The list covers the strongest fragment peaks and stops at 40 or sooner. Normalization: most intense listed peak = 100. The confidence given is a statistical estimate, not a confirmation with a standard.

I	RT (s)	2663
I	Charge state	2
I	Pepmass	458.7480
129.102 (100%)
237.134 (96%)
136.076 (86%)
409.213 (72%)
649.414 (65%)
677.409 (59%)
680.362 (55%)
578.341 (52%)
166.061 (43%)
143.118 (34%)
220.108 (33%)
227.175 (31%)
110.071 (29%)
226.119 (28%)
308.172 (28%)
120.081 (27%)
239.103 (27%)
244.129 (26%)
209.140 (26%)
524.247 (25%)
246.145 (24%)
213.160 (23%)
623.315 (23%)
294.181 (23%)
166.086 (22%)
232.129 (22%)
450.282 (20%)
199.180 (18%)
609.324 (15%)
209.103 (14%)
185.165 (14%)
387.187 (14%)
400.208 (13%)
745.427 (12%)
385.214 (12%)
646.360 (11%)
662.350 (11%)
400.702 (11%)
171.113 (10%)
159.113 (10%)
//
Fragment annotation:
237.134	b2
680.362	y6
110.071	H immonium
308.172	b3
120.081	F immonium
209.140	a2
623.315	b6
294.181	y2
166.086	y1
609.324	y5
387.187	int ASLD
400.208	y7-H2O^2
662.350	y6-H2O
400.702	y7-NH3^2
Putative IDs:
1) VHASLDKF (firm, 99%)
Modifications: none
Monoisotopic mass: 915.4814 Da
Precursor mass error: +0.0 ppm
Bonds covered: 4 of 7
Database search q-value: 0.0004
Observed mass: 915.481 Da
Residues the ladder does not order: V1-H2, S4-D6

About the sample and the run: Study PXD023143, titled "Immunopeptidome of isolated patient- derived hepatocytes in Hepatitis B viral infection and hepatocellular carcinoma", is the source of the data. Organism: Homo sapiens. Conditions of this sample: extract: HLA-I bound peptides (immunoprecipitation). Enzyme field: none; sample not digested. Fragmentation was carried out by HCD, with Orbitrap Fusion Lumos as the instrument.